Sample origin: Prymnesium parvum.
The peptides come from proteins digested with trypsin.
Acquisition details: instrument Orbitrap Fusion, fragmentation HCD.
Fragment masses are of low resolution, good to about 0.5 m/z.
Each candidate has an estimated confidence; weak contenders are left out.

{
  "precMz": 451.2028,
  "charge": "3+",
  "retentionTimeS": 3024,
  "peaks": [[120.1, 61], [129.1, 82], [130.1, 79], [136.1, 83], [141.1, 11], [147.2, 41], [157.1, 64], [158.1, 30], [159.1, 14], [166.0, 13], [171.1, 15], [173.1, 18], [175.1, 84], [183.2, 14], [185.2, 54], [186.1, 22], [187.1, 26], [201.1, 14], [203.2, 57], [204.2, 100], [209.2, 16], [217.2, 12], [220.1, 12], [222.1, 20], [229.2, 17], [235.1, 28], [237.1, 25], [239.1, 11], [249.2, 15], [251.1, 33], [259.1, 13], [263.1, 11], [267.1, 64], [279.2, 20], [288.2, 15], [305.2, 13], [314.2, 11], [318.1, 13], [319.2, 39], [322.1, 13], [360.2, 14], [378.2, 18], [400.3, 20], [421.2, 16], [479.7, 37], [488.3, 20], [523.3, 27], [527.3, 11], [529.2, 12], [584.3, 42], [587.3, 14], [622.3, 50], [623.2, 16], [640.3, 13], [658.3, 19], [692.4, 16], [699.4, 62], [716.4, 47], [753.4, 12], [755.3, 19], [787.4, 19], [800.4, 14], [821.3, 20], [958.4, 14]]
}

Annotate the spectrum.
204.2 → y2
136.1 → imm Y
129.1 → y1-H2O
267.1 → a2
147.2 → y1
319.2 → y3
479.7 → y8^2
187.1 → y2-NH3
821.3 → y7
692.4 → y6
958.4 → y8
529.2 → y9^2

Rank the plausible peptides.
MYVHEEMIDGK, probability 0.99

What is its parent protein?
Glycerol-3-phosphate dehydrogenase [NAD(+)] (AB1Y20_005393, A0AB34J407), residues 57 to 67.

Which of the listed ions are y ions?
y1, y2, y3, y6, y7, y8 and y9.

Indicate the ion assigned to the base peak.
At m/z 204.2 the ion is y2, which denotes the last 2 residues (GK), charge 1+.